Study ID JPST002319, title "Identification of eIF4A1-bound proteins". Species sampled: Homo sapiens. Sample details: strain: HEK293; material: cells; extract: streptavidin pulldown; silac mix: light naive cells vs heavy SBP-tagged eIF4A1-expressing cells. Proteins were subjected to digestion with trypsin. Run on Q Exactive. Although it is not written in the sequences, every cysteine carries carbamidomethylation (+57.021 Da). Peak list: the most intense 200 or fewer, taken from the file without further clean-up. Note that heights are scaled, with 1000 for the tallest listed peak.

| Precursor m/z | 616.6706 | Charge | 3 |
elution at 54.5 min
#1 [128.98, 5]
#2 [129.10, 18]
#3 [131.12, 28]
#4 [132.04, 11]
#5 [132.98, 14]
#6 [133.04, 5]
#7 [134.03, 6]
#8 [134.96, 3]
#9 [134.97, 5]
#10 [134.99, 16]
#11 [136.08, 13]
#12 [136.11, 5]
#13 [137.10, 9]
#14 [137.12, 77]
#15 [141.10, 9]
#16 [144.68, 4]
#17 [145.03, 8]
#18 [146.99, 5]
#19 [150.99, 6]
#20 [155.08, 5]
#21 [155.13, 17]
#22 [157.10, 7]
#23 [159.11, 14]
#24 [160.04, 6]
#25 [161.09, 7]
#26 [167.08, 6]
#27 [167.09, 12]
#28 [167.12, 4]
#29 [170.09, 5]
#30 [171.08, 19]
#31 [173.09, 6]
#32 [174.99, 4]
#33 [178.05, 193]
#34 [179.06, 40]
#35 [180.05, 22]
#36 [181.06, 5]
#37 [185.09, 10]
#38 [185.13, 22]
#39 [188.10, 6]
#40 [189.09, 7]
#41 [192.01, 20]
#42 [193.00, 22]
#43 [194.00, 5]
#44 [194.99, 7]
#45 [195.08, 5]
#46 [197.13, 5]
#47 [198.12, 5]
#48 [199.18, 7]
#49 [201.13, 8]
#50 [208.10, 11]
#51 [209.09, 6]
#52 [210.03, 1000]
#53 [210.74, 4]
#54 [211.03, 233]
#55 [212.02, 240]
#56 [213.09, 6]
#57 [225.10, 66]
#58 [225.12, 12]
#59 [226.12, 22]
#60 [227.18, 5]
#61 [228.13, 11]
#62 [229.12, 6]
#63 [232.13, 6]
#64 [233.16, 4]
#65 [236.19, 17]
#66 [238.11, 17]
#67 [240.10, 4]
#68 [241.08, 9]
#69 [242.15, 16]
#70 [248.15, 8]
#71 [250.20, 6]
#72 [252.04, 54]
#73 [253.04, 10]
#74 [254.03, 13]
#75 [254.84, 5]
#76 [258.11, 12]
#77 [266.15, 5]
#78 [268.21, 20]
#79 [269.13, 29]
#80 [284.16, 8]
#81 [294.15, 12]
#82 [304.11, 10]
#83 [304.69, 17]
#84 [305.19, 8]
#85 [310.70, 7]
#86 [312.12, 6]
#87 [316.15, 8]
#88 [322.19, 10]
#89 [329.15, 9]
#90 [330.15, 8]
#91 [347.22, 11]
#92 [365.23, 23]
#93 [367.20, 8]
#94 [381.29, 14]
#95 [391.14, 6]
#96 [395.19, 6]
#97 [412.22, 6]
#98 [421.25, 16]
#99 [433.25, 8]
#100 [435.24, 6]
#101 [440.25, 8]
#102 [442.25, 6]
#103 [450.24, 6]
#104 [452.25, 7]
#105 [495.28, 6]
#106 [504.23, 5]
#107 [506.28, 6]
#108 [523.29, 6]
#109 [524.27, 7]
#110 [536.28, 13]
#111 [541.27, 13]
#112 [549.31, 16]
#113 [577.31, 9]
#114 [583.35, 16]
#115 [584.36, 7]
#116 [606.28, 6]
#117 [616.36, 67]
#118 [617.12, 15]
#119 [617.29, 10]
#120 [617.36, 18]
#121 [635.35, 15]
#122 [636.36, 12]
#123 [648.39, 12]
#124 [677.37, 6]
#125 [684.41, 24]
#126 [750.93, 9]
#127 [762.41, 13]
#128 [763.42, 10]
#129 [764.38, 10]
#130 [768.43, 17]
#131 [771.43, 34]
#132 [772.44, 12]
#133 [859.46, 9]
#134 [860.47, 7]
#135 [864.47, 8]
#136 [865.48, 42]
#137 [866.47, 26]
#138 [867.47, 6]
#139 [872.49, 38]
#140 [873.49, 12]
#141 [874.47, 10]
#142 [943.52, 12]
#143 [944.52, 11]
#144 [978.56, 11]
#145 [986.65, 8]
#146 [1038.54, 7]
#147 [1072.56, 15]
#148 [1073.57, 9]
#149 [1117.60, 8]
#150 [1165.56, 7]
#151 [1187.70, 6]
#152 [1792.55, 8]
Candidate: VK(+8.01)EPSVQEATSTSDILK(+8.01)
Match probability: 90%
Other contenders: none
Elemental formula: C66[13C]12H134N16[15N]4O30
Monoisotopic mass: 1846.9859 Da
Error: +2.2 ppm
Explained intensity: 12%
Bond coverage: 13 of 16
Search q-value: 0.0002
Species: Homo sapiens
Precursor neutral mass: 1846.990 Da
Order not fixed by the main ion series: V1-K2, P4-S5, S13-D14
Fragment annotation: 137.12 = y1-H2O, 155.13 = y1, 236.19 = b2, 250.20 = y2-H2O, 266.15 = b5-H2O^2, 268.21 = y2, 347.22 = b3-H2O, 365.23 = b3, 381.29 = y3, 549.31 = b5, 583.35 = y5, 584.36 = y5 13C, 648.39 = b6, 684.41 = y6, 771.43 = y7, 772.44 = y7 13C, 872.49 = y8, 873.49 = y8 13C, 943.52 = y9, 944.52 = y9 13C, 1072.56 = y10, 1073.57 = y10 13C